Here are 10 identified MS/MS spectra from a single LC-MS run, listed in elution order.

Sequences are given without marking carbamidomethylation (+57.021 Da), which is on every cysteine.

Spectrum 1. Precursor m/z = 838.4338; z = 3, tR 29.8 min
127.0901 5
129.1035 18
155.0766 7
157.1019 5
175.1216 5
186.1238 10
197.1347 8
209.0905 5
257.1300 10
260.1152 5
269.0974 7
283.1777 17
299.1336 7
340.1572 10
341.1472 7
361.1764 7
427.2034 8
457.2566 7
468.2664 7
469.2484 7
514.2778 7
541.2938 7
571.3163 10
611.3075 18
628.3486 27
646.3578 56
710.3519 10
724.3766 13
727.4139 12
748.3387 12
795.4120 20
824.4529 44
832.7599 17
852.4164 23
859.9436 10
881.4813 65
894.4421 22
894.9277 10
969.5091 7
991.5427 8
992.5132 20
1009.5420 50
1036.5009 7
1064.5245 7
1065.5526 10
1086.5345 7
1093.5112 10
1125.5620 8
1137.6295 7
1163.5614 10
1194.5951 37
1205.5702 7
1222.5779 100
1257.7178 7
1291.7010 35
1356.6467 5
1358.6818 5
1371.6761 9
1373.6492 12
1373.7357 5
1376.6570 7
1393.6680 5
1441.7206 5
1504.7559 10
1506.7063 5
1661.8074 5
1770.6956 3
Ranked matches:
1. GERGPGGLAGPSGEPGKQGPVGPLGER | near certain
Interpreted peaks: 175.12 y1 | 361.18 y3 | 571.32 y5 | 628.35 y6 | 727.41 y7 | 824.45 y8 | 881.48 y9 | 1009.54 y10 | 1137.63 y11 | 1291.70 y13 | 646.36 y13^2 | 859.94 y18^2 | 724.38 b8 | 795.41 b9 | 852.42 b10 | 1036.50 b12 | 1222.58 b14 | 1376.66 b16 | 1504.76 b17 | 611.31 y6-17 | 991.54 y10-18 | 992.51 y10-17 | 1205.57 b14-17 | 832.76 p-17^3 | 186.12 int. GK | 283.18 int. PGK | 299.13 int. GPSG | 341.15 int. GEPG

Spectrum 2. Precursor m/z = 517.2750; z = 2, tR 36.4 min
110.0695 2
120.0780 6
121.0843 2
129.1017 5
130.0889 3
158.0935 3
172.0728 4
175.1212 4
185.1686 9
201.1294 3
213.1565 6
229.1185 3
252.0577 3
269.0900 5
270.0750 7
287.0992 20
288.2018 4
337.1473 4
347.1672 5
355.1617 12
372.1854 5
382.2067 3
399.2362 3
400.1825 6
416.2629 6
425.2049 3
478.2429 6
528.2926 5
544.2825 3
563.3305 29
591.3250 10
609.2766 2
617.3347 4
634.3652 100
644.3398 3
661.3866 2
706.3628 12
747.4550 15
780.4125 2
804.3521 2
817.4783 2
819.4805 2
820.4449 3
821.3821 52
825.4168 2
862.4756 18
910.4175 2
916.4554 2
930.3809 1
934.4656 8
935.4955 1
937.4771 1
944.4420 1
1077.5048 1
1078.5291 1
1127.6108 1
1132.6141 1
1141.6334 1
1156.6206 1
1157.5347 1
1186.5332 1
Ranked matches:
1. GNDIAFQIR | near certain
Interpreted peaks: 175.12 y1 | 288.20 y2 | 416.26 y3 | 563.33 y4 | 634.37 y5 | 747.46 y6 | 862.48 y7 | 172.07 b2 | 287.10 b3 | 400.18 b4 | 158.09 y1-17 | 399.24 y3-17 | 617.33 y5-17 | 269.09 b3-18 | 270.08 b3-17 | 372.19 a4 | 229.12 int. DI | 120.08 F immonium

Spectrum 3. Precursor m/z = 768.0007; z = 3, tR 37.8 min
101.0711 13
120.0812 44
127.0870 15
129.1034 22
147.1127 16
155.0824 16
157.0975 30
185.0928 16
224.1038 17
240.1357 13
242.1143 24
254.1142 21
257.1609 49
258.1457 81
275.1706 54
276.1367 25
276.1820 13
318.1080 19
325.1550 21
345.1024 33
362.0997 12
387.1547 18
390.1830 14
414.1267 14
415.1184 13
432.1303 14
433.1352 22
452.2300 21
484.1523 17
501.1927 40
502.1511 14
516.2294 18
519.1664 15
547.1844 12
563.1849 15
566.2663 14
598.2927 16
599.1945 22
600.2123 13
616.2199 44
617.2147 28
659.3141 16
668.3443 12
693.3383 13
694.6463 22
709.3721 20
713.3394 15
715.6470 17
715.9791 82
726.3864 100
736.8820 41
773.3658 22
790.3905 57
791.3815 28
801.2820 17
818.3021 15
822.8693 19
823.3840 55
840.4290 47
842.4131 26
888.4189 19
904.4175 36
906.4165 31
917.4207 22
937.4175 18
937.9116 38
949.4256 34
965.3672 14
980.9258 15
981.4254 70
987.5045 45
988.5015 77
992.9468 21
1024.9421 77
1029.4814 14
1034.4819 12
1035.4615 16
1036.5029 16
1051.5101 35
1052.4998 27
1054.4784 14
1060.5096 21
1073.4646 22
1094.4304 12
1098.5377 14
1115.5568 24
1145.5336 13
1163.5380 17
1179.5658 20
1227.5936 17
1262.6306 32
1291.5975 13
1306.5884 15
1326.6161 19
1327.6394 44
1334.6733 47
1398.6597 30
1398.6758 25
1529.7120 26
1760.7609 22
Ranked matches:
1. TGPSSNDDMAFQFNPRM[Oxidation]DQK | very likely
Interpreted peaks: 147.11 y1 | 275.17 y2 | 693.34 y5 | 790.39 y6 | 904.42 y7 | 1051.51 y8 | 1179.57 y9 | 1326.62 y10 | 129.10 y1-18 | 257.16 y2-18 | 258.15 y2-17 | 726.39 y6-64 | 773.37 y6-17 | 840.43 y7-64 | 987.50 y8-64 | 1034.48 y8-17 | 1115.56 y9-64 | 1262.63 y10-64 | 325.16 b4-18 | 101.07 Q immonium | 120.08 F immonium

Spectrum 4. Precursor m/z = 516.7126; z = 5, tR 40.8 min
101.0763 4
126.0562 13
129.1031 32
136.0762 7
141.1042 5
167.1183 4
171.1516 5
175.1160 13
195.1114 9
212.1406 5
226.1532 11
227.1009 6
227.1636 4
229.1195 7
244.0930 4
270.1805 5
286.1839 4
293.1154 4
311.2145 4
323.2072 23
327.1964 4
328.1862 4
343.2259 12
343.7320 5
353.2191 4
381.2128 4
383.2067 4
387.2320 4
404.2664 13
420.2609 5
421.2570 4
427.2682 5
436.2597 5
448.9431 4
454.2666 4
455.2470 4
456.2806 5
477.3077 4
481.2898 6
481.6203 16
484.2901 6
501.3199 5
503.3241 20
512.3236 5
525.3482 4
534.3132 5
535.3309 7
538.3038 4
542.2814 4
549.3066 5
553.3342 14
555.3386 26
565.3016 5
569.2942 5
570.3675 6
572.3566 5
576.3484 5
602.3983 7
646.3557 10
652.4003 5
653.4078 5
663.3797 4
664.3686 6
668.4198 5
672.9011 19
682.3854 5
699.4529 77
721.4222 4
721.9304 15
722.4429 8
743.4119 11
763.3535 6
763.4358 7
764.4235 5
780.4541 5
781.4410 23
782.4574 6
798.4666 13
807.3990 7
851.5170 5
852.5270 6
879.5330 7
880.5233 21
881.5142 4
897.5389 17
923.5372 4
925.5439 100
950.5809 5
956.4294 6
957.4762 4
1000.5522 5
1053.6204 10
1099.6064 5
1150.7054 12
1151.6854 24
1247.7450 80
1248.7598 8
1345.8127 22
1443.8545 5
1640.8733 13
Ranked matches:
1. QTIKVVEVVAAPPPPKPEPVVTKR | near certain
Interpreted peaks: 175.12 y1 | 404.27 y3 | 503.32 y4 | 602.40 y5 | 699.45 y6 | 925.54 y8 | 1150.71 y10 | 1247.75 y11 | 672.90 y12^2 | 448.94 y12^3 | 721.42 y13^2 | 481.29 y13^3 | 570.37 b5 | 798.47 b7 | 897.54 b8 | 286.18 y2-17 | 387.23 y3-17 | 454.27 b4-17 | 553.33 b5-17 | 652.40 b6-17 | 780.45 b7-18 | 781.44 b7-17 | 879.53 b8-18 | 880.52 b8-17 | 167.12 int. PP-28 | 195.11 int. PP | 226.15 int. PK | 227.10 int. PE | 229.12 int. VE | 270.18 int. VVA | 323.21 int. PPK | 328.19 int. VVE | 420.26 int. PPPK | 456.28 int. KVVE | 646.36 int. PPPKPE

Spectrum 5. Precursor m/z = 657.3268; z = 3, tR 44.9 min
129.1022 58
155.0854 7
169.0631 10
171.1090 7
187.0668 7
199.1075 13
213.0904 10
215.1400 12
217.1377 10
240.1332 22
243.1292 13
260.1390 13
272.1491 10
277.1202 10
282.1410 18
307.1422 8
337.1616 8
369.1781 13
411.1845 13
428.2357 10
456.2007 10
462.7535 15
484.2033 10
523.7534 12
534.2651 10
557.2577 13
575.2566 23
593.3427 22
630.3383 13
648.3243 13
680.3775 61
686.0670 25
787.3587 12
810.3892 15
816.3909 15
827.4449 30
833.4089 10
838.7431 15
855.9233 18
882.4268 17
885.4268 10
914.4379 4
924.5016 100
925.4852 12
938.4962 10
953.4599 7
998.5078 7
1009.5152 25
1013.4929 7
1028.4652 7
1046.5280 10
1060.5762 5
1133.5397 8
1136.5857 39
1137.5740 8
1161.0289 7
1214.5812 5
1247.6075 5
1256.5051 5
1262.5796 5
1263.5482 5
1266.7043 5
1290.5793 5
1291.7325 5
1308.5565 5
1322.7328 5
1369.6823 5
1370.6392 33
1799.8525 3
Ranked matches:
1. MKTSEKEPDPFSFTIGR | very likely
Interpreted peaks: 593.34 y5 | 680.38 y6 | 827.44 y7 | 924.50 y8 | 462.75 y8^2 | 1136.59 y10 | 855.92 y15^2 | 260.14 b2 | 523.75 b9^2 | 1247.61 y11-18 | 816.39 b7-18 | 914.44 b8-17 | 1028.47 b9-18

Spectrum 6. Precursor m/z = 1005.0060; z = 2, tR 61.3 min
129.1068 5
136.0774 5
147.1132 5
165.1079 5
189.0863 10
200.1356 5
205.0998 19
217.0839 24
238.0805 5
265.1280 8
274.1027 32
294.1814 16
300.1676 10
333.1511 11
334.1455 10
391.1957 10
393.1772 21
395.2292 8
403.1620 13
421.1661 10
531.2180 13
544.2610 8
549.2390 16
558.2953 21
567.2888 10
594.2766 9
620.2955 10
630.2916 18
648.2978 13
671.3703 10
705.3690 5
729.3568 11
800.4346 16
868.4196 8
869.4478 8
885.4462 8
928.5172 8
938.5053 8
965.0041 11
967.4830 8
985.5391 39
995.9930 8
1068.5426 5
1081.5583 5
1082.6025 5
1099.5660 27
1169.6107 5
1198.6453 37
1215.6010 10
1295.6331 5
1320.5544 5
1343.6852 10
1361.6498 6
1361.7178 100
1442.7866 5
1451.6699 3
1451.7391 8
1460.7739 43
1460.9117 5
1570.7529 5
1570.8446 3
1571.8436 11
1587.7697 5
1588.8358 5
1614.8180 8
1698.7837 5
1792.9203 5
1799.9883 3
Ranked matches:
1. SEGFQVYVNGKELYTFK | near certain
Interpreted peaks: 147.11 y1 | 294.18 y2 | 395.23 y3 | 558.30 y4 | 671.37 y5 | 800.43 y6 | 928.52 y7 | 985.54 y8 | 1099.57 y9 | 1198.65 y10 | 1361.72 y11 | 1460.77 y12 | 1588.84 y13 | 1792.92 y15 | 217.08 b2 | 274.10 b3 | 421.17 b4 | 549.24 b5 | 648.30 b6 | 1451.74 b13 | 1081.56 y9-18 | 1343.69 y11-18 | 1442.79 y12-18 | 1570.84 y13-18 | 403.16 b4-18 | 531.22 b5-18 | 630.29 b6-18 | 1698.78 b15-17 | 189.09 a2 | 393.18 a4 | 995.99 p-18^2 | 300.17 int. NGK | 391.20 int. QVY | 136.08 Y immonium

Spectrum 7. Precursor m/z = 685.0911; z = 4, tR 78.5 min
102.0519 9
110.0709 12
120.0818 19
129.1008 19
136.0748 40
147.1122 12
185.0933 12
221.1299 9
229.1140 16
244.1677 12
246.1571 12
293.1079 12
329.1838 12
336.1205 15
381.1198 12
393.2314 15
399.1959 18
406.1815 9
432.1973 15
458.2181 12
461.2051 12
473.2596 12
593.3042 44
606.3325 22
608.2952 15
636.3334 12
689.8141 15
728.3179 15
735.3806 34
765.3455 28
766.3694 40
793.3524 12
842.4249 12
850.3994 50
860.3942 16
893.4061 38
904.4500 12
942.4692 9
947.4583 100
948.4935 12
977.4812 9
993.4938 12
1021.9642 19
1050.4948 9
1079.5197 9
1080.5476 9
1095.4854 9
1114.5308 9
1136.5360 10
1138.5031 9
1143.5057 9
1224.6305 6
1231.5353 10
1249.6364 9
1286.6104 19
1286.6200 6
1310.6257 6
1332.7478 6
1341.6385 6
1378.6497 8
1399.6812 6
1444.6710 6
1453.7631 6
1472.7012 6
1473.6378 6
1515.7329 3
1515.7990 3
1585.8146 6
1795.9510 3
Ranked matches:
1. KVGEDMHTIGFAIYEVPDEFVGQR | very likely
Interpreted peaks: 606.33 y5 | 735.38 y6 | 850.40 y7 | 947.46 y8 | 608.30 b11^2 | 1286.62 b12 | 1399.68 b13 | 993.49 b9-18 | 1050.49 b10-18 | 110.07 H immonium | 120.08 F immonium | 136.07 Y immonium

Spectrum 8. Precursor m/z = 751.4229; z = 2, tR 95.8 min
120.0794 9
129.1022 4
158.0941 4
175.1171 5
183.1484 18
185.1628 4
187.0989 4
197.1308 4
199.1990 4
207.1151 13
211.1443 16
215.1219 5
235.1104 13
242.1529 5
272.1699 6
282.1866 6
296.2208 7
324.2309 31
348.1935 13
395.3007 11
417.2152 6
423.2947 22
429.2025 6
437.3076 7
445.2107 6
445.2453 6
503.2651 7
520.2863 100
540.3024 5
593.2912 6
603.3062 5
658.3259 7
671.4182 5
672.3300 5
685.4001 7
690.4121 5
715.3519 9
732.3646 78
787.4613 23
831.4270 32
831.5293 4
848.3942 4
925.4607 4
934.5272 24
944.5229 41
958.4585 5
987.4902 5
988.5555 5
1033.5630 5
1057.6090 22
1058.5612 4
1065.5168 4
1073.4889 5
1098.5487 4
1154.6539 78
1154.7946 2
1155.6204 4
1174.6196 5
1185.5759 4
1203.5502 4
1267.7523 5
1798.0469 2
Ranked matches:
1. YALPLLVPDPFTR | near certain
Interpreted peaks: 175.12 y1 | 520.29 y4 | 732.36 y6 | 831.43 y7 | 944.52 y8 | 1057.61 y9 | 1154.65 y10 | 1267.75 y11 | 235.11 b2 | 348.19 b3 | 445.25 b4 | 671.42 b6 | 158.09 y1-17 | 503.27 y4-17 | 715.35 y6-17 | 207.12 a2 | 183.15 int. LP-28 | 197.13 int. VP | 211.14 int. LP | 324.23 int. LPL | 423.29 int. PLLV | 120.08 F immonium

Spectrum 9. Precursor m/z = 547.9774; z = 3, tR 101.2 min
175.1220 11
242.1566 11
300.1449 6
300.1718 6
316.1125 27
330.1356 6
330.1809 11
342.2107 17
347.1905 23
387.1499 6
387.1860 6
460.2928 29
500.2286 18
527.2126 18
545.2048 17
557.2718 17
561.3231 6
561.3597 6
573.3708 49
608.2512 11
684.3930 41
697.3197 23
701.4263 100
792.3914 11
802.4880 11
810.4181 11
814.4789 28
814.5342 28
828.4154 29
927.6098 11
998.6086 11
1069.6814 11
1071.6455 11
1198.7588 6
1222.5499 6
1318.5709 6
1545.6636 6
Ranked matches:
1. GLGTDEAAILQLLTAR | very likely
Interpreted peaks: 175.12 y1 | 460.29 y4 | 573.37 y5 | 701.43 y6 | 814.53 y7 | 927.61 y8 | 1069.68 y10 | 828.42 b9 | 330.18 y3-17 | 684.39 y6-17 | 342.21 y6-18^2 | 697.32 b8-18 | 810.42 b9-18

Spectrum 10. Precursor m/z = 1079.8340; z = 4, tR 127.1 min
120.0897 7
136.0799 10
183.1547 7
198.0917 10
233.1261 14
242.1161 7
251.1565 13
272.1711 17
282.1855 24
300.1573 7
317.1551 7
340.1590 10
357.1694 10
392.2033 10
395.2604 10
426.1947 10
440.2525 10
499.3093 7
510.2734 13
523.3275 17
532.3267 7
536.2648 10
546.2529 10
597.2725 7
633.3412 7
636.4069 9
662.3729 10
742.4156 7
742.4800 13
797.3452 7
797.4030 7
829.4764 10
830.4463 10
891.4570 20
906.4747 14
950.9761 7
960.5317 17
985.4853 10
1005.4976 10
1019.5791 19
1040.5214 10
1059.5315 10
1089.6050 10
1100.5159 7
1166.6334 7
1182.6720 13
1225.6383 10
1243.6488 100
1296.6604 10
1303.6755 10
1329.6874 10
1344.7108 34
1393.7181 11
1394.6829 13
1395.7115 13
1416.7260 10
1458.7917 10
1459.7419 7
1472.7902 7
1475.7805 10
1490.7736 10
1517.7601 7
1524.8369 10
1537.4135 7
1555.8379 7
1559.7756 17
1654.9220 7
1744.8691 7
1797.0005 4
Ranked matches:
1. HLTAPICLLYKNELDQIVPIAIQLSQTPGEMSPIFLPR | very likely
Interpreted peaks: 272.17 y2 | 532.33 y4 | 960.53 y8 | 1243.65 y11 | 1344.71 y12 | 1559.78 y14 | 906.47 b8 | 1019.58 b9 | 891.46 b15^2 | 1166.63 b20^2 | 1225.64 y11-18 | 1089.61 y20-17^2 | 636.41 int. PIAIQL

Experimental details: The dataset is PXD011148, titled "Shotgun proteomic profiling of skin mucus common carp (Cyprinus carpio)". Sample: Cyprinus carpio. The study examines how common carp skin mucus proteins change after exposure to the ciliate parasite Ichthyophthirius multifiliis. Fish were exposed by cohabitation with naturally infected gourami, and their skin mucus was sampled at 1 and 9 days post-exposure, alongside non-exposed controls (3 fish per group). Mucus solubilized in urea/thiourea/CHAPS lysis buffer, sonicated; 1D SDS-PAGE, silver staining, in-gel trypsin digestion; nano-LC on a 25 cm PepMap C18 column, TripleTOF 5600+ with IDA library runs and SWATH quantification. Enzyme used for proteolysis: trypsin. Acquisition instrument: TripleTOF 5600.